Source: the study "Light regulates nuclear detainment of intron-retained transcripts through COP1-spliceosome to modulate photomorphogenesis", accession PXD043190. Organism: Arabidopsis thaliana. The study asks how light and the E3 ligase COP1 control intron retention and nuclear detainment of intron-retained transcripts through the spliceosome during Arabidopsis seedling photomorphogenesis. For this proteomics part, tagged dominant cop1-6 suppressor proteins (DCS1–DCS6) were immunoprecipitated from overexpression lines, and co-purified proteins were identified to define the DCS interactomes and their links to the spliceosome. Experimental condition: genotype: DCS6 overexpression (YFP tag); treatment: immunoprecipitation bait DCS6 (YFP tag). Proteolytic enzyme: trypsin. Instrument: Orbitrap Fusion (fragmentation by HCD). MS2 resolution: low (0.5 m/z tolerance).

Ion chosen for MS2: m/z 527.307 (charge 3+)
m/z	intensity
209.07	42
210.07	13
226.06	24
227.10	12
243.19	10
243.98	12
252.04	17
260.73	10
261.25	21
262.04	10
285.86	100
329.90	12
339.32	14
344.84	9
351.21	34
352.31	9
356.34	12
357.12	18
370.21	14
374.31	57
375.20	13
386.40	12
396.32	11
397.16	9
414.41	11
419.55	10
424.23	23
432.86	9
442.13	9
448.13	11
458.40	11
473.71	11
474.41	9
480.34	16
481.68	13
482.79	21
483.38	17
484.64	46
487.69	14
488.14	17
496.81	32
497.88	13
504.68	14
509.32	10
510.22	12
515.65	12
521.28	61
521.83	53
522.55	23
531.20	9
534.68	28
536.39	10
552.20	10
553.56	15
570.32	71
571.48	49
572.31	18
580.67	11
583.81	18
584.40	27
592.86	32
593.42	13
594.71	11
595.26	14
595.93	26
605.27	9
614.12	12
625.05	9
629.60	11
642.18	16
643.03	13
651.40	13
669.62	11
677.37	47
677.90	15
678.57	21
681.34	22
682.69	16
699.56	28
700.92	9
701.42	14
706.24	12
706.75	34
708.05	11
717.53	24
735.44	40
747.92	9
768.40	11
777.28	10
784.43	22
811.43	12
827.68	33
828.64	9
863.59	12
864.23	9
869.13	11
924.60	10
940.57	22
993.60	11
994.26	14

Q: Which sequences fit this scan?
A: EPAVDKLKEPVLNK
Chance of being right: 99%

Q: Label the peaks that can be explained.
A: 261.25 = y2; 374.31 = y3; 570.32 = y5; 285.86 = y5²⁺; 699.56 = y6; 827.68 = y7; 414.41 = y7²⁺; 940.57 = y8; 642.18 = y11²⁺; 677.37 = y12²⁺; 484.64 = y13³⁺; 209.07 = b2-H2O; 496.81 = b9-H2O²⁺; 521.28 = precursor-H2O³⁺; 375.20 = y3+i; 828.64 = y7+i